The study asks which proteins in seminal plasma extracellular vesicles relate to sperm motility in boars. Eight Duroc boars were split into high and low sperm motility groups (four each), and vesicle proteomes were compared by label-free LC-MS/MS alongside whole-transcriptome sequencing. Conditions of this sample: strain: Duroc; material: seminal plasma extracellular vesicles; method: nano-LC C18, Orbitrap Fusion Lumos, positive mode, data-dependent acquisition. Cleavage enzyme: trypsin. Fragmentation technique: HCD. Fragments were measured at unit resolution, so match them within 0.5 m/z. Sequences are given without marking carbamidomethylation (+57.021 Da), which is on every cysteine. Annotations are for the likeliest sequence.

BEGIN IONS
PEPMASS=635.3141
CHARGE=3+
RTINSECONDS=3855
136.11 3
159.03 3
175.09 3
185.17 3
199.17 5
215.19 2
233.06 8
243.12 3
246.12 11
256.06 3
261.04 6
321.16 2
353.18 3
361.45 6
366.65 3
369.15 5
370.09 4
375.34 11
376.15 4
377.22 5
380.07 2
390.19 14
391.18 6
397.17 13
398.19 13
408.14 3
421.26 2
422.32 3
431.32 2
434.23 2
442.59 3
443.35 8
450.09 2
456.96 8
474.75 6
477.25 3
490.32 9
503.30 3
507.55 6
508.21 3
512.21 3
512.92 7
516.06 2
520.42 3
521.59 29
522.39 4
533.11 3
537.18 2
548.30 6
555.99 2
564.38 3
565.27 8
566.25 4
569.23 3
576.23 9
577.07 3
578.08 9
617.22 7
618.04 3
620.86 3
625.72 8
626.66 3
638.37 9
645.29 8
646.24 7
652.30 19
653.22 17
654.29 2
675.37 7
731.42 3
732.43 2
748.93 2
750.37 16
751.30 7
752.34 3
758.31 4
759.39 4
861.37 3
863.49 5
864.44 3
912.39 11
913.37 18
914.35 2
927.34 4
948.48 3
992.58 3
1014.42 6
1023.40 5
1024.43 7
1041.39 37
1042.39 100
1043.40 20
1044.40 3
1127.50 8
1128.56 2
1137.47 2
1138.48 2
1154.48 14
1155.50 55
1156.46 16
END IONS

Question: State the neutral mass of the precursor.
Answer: 1902.920 Da; that is (m/z − 1.00728) times 3.

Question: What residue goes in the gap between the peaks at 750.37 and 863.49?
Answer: They sit 113.12 apart, and that matches leucine or isoleucine (L/I) (residue mass 113.08).

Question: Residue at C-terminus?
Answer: Serine, written S.

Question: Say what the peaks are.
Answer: 377.22 is y3 +RDS; 490.32 is y4 +L; 246.12 is y4 2+; 750.37 is y6 +IF; 863.49 is y7 +I; 992.58 is y8 +E; 1155.50 is y9 +Y; 397.17 is b4; 565.27 is b6 +PA; 652.30 is b7 +S; 375.34 is b8 2+ +P; 912.39 is b9 +Y; 456.96 is b9 2+; 1041.39 is b10 +E; 521.59 is b10 2+; 1154.48 is b11 +I; 175.09 is a2; 578.08 is b11 2+ or y9 2+; 136.11 is imm Y; 751.30 is y6 isotope; 864.44 is y7 isotope; 1156.46 is y9 isotope

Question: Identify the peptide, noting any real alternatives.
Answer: DSGHPASPYEIIFLRDS
How sure: 0.99

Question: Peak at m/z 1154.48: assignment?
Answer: Ion b11 is the peak at m/z 1154.48: the first 11 residues (DSGHPASPYEI), charge 1+.

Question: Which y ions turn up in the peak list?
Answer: y3, y4, y6, y7, y8 and y9.

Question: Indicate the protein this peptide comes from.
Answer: Major seminal plasma glycoprotein PSP-I (P35495), residues 115 to 131; the same sequence is also encoded elsewhere (other genes: 2).

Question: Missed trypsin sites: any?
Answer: 1, C-terminal to R15.